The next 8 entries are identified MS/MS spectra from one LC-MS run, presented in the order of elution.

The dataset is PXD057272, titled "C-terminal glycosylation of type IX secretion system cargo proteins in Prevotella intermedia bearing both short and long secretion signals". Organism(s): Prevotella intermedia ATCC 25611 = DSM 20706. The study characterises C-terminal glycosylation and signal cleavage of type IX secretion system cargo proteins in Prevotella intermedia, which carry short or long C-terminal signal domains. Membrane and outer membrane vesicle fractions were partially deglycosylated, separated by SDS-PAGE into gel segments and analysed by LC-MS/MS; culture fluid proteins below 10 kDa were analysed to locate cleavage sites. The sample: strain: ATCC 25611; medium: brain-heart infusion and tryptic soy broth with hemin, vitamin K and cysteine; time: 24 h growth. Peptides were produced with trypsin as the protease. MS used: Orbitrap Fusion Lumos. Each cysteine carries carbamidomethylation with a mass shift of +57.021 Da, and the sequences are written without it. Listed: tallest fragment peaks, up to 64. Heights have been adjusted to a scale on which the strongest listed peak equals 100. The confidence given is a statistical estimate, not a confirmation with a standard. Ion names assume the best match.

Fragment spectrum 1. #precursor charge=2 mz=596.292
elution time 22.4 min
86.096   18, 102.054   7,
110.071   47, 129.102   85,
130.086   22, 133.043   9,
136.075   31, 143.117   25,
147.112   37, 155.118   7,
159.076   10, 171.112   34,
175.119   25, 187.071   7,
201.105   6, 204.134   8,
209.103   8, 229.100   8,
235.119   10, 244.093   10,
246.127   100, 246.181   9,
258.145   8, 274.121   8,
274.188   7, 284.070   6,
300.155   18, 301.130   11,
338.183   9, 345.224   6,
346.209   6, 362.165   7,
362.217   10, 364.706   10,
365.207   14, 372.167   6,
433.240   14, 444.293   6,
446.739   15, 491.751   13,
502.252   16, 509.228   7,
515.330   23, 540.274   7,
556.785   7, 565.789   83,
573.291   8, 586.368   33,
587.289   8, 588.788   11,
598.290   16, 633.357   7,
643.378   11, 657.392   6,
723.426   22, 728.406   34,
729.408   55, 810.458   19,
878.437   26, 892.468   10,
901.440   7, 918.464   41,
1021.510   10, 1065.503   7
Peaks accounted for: 147.112 = y1+, 346.209 = y3+, 433.240 = y4+, 633.357 = y6+, 918.464 = y9+, 274.121 = b2+, 129.102 = y1-H2O+, 130.086 = y1-NH3+, 258.145 = y2-NH3+, 901.440 = y9-NH3+, 133.043 = a1+, 246.127 = a2+, 587.289 = p-H2O++, 86.096 = imm. L/I
Best match: CIGNNSLSAQK (confident, 99%)
Theoretical neutral mass: 1190.5714 Da; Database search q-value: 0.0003

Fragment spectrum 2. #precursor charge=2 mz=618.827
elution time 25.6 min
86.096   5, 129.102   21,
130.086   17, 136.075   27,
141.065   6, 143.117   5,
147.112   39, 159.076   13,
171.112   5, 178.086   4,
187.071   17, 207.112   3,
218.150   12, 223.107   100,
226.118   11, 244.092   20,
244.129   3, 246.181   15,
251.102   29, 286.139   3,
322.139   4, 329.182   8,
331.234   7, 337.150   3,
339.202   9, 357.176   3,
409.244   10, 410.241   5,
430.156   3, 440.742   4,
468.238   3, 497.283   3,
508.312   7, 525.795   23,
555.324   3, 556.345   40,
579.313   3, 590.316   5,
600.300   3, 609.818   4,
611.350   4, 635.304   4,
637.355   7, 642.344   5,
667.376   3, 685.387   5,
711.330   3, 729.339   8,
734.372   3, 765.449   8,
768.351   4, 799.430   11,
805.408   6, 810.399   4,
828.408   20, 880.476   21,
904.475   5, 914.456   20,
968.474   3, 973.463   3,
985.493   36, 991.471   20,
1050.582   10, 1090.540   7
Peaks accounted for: 147.112 = y1+, 246.181 = y2+, 409.244 = y3+, 508.312 = y4+, 637.355 = y5+, 765.449 = y6+, 880.476 = y7+, 440.742 = y7++, 497.283 = y8++, 1050.582 = y9+, 525.795 = y9++, 590.316 = y10++, 187.071 = b2+, 244.092 = b3+, 357.176 = b4+, 600.300 = b6+, 729.339 = b7+, 828.408 = b8+, 991.471 = b9+, 1090.540 = b10+, 129.102 = y1-H2O+, 130.086 = y1-NH3+, 711.330 = b7-H2O+, 810.399 = b8-H2O+, 973.463 = b9-H2O+, 159.076 = a2+, 329.182 = a4+, 609.818 = p-H2O++, 143.117 = GL-CO internal, 171.112 = GL internal, 244.129 = DK internal, 286.139 = GLD internal, 86.096 = imm. L/I, 136.075 = imm. Y
Best match: GEGLDKEVYVK (confident, 99%)
Theoretical neutral mass: 1235.6398 Da; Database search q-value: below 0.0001
Probable co-eluting peptide: SYADNEPQIAK, 2+, precursor 618.30. Ions: 218.150 = y2+, 251.102 = b2+, 322.139 = b3+, 331.234 = y3+, 556.345 = y5+, 685.387 = y6+, 799.430 = y7+, 914.456 = y8+, 985.493 = y9+

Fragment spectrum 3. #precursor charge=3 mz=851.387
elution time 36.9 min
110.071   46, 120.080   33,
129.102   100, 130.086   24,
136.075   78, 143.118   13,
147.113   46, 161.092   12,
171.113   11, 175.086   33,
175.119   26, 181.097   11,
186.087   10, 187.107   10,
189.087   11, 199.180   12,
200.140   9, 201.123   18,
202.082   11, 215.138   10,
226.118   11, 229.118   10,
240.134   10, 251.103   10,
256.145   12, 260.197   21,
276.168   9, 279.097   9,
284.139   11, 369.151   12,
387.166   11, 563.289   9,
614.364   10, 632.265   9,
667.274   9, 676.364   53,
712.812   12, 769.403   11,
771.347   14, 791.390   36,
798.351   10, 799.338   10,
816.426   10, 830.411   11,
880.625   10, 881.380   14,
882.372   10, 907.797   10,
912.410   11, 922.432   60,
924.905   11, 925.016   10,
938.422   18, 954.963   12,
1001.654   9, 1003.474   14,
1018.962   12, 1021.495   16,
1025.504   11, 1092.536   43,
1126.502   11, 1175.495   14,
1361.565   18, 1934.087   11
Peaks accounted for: 175.119 = y1+, 276.168 = y2+, 676.364 = y6+, 791.390 = y7+, 922.432 = y8+, 1021.495 = y9+, 1092.536 = y10+, 1175.495 = b11+, 1361.565 = b13+, 881.380 = b17++, 110.071 = imm. H, 136.075 = imm. Y
Best match: ASYEVNHTGTDADVAVMDGTELTR (probable, 90%)
Theoretical neutral mass: 2551.1497 Da; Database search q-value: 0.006; Protein's organism: Prevotella intermedia

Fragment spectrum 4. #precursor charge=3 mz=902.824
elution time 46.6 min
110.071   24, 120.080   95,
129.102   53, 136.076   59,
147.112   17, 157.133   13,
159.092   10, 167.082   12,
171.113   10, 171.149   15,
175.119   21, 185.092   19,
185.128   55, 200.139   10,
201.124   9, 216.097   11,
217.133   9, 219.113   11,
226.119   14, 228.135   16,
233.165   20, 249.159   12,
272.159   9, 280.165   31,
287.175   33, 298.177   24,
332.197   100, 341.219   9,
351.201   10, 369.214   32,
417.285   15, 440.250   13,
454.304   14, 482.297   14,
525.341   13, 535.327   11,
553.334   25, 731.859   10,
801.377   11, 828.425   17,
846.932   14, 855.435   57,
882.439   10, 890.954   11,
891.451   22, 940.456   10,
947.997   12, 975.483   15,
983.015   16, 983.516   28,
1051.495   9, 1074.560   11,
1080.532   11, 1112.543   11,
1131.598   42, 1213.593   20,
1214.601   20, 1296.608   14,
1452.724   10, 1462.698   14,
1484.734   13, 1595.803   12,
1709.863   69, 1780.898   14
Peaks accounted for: 147.112 = y1+, 828.425 = y8+, 975.483 = y9+, 1112.543 = y10+, 1213.593 = y11+, 1709.863 = y16+, 855.435 = y16++, 1780.898 = y17+, 890.954 = y17++, 983.015 = y19++, 1131.598 = y22++, 185.128 = b2+, 332.197 = b3+, 129.102 = y1-H2O+, 882.439 = y17-NH3++, 1074.560 = y21-NH3++, 157.133 = a2+, 167.082 = PS-H2O internal, 185.092 = PS internal, 201.124 = SL internal, 219.113 = AF internal, 226.119 = PQ internal, 272.159 = SLA internal, 280.165 = LPS-H2O internal, 298.177 = LPS internal, 369.214 = PSLA internal, 482.297 = PSLAL internal, 553.334 = PSLALA internal, 110.071 = imm. H, 120.080 = imm. F, 891.451 = y17++ iso1, 983.516 = y19++ iso1, 1214.601 = y11+ iso1
Best match: LAFLPSLALAPQGTITHFGSHVEATK (probable, 90%)
Theoretical neutral mass: 2705.4541 Da; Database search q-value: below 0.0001

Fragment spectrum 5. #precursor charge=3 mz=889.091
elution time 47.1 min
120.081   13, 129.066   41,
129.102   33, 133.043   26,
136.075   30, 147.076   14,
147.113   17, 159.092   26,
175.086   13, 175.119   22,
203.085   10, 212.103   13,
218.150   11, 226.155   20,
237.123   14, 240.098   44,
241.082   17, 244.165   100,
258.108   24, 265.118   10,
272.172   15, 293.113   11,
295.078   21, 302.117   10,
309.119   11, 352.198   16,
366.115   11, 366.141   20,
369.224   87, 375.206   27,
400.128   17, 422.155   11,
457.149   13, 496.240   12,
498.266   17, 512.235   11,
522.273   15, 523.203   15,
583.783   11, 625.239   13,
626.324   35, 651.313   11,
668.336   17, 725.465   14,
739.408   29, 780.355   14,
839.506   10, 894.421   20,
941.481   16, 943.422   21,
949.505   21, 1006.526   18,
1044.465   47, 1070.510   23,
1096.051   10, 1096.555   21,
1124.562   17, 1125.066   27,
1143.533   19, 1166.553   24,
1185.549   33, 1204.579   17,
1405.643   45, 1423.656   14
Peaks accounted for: 147.113 = y1+, 244.165 = y2+, 375.206 = y3+, 522.273 = y4+, 651.313 = y5+, 780.355 = y6+, 943.422 = y7+, 1044.465 = y8+, 1143.533 = y9+, 1096.051 = y19++, 1124.562 = y20++, 1204.579 = y21++, 258.108 = b2+, 1423.656 = b13+, 129.102 = y1-H2O+, 226.155 = y2-H2O+, 240.098 = b2-H2O+, 241.082 = b2-NH3+, 400.128 = b3-H2O+, 457.149 = b4-H2O+, 625.239 = b6-H2O+, 894.421 = b8-H2O+, 496.240 = b9-H2O++, 1405.643 = b13-H2O+, 237.123 = TY-CO internal, 265.118 = TY internal, 293.113 = YE internal, 422.155 = YEE internal, 512.235 = PIEGD internal, 523.203 = TYEE internal, 120.081 = imm. F, 133.043 = imm. C(cam), 136.075 = imm. Y, 1096.555 = y19++ iso1, 1125.066 = y20++ iso1
Best match: EQCGPALRPIEGDVVTYEEFMPK (confident, 99%)
Theoretical neutral mass: 2664.2564 Da; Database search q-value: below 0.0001

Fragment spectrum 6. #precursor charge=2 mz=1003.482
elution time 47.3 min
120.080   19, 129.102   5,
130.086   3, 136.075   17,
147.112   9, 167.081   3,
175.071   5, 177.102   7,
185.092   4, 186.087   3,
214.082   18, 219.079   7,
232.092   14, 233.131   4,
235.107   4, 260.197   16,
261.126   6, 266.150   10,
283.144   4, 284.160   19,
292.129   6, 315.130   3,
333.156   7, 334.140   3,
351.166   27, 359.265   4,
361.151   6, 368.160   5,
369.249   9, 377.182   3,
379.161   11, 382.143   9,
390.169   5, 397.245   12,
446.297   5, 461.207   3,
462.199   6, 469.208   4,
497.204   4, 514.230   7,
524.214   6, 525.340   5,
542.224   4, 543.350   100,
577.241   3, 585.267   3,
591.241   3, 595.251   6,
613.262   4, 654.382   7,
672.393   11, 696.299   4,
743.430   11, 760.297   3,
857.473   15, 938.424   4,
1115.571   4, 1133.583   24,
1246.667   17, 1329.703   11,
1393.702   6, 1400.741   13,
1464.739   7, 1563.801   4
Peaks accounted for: 147.112 = y1+, 260.197 = y2+, 359.265 = y3+, 446.297 = y4+, 543.350 = y5+, 672.393 = y6+, 743.430 = y7+, 857.473 = y8+, 1133.583 = y10+, 1246.667 = y11+, 1393.702 = y12+, 1464.739 = y13+, 175.071 = b2+, 232.092 = b3+, 379.161 = b4+, 542.224 = b5+, 613.262 = b6+, 760.297 = b7+, 129.102 = y1-H2O+, 130.086 = y1-NH3+, 525.340 = y5-H2O+, 654.382 = y6-H2O+, 1115.571 = y10-H2O+, 1329.703 = y12-CH4SO+, 1400.741 = y13-CH4SO+, 1563.801 = y14-CH4SO+, 214.082 = b3-H2O+, 361.151 = b4-H2O+, 524.214 = b5-H2O+, 595.251 = b6-H2O+, 696.299 = b7-CH4SO+, 938.424 = b9-CH4SO+, 351.166 = a4+, 514.230 = a5+, 585.267 = a6+, 167.081 = PS-H2O internal, 185.092 = PS internal, 186.087 = NA internal, 219.079 = AM(ox) internal, 233.131 = M(ox)L-CO internal, 235.107 = YA internal, 261.126 = M(ox)L internal, 266.150 = PSV-H2O internal, 284.160 = PSV internal, 292.129 = SGF internal, 315.130 = NAE internal, 333.156 = FNA internal, 368.160 = GFY internal, 382.143 = YAM(ox) internal, 390.169 = M(ox)LE internal, 397.245 = PSVI internal, 461.207 = AM(ox)LE internal, 462.199 = EFNA internal, 120.080 = imm. F, 136.075 = imm. Y
Best match: SSGFYAM(ox)LEFNAEPSVIK (confident, 99%)
Theoretical neutral mass: 2004.9503 Da; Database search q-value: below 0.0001; Protein's organism: Prevotella intermedia

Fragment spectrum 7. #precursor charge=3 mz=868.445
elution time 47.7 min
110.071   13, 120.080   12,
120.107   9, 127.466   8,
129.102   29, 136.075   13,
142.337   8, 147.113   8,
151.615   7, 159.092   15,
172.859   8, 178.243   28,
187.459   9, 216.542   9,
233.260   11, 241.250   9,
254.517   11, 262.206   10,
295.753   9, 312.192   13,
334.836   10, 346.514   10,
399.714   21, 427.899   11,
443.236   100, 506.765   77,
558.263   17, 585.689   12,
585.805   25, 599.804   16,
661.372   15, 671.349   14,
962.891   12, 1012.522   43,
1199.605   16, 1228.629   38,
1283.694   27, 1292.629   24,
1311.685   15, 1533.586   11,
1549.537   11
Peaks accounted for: 443.236 = y4+, 558.263 = y5+, 671.349 = y6+, 1292.629 = y11+, 661.372 = b5+, 399.714 = b6++, 1012.522 = b8+, 506.765 = b8++, 599.804 = b9++, 1311.685 = b10+, 1228.629 = y11-CH4SO+, 1283.694 = a10+, 312.192 = IPT internal, 110.071 = imm. H, 136.075 = imm. Y, 159.092 = imm. W
Best match: IDRLYHVDWIPTM(ox)YLIDPNGR (probable, 90%)
Theoretical neutral mass: 2602.3002 Da; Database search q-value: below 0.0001

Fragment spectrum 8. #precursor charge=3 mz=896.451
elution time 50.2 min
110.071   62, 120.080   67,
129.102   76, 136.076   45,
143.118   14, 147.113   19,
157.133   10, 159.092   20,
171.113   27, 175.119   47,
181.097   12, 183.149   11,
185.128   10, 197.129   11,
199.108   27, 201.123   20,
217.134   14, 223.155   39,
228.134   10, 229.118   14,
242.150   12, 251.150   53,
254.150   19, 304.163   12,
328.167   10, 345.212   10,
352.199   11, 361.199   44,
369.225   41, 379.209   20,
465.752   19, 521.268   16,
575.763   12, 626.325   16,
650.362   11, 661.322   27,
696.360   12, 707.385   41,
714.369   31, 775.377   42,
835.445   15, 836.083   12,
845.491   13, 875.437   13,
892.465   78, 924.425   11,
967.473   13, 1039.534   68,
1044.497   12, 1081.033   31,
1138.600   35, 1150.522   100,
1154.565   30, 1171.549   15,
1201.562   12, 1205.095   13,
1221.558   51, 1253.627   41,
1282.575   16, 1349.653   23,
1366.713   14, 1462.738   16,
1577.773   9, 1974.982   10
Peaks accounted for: 175.119 = y1+, 650.362 = y5+, 707.385 = y6+, 835.445 = y7+, 892.465 = y8+, 1039.534 = y9+, 1138.600 = y10+, 1253.627 = y11+, 1366.713 = y12+, 251.150 = b2+, 379.209 = b3+, 714.369 = b6+, 661.322 = b11++, 775.377 = b13++, 875.437 = y8-NH3+, 361.199 = b3-H2O+, 696.360 = b6-H2O+, 521.268 = b9-H2O++, 223.155 = a2+, 171.113 = PT-CO internal, 181.097 = PT-H2O internal, 199.108 = PT internal, 201.123 = SL internal, 229.118 = DL internal, 242.150 = LQ internal, 110.071 = imm. H, 120.080 = imm. F
Best match: HLQPTHPFTFDLDVFGQGSLFQR (confident, 99%)
Theoretical neutral mass: 2686.3292 Da; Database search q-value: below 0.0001